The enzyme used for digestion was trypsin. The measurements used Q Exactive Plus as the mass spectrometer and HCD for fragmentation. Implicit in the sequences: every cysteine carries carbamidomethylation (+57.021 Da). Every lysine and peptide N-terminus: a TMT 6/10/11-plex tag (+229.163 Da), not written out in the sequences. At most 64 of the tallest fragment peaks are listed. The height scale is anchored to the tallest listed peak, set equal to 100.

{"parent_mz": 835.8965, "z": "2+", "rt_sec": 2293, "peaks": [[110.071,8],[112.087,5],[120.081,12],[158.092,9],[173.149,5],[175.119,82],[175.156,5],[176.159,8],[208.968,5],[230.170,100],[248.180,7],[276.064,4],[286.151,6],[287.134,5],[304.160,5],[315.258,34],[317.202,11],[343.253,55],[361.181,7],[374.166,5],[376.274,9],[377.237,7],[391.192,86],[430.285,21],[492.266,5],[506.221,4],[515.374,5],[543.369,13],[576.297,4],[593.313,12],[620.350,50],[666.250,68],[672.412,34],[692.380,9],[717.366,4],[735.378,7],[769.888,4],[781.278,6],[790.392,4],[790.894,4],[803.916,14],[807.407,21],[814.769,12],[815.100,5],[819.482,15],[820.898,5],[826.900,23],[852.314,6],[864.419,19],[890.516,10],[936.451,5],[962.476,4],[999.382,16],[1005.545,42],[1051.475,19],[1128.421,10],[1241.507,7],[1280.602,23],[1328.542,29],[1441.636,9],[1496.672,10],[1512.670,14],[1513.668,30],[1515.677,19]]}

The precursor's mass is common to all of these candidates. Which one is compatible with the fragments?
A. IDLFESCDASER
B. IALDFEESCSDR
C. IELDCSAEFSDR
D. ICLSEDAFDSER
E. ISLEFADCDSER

Selected: E, ISLEFADCDSER.

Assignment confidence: secure, 99%
Annotated peaks: 112.087 = imm(R-NH3), 120.081 = imm(F), 158.092 = y1-NH3, 175.119 = y1, 230.170 = intact tag, 276.064 = int. DC, 286.151 = y2-H2O, 287.134 = y2-NH3, 304.160 = y2, 315.258 = a1, 343.253 = b1, 374.166 = y3-NH3, 391.192 = y3, 430.285 = b2, 506.221 = y4, 515.374 = a3, 543.369 = b3, 666.250 = y5, 672.412 = b4, 781.278 = y6, 819.482 = b5, 852.314 = y7, 890.516 = b6, 999.382 = y8, 1005.545 = b7, 1128.421 = y9, 1241.507 = y10, 1280.602 = b9, 1328.542 = y11, 1496.672 = b11
Looks chimeric with: SFEVDEDGFLQR, charge 2, m/z 835.92; its peaks: 593.313 = b3, 620.350 = y5, 692.380 = b4, 735.378 = y6, 807.407 = b5, 864.419 = y7, 936.451 = b6, 1051.475 = b7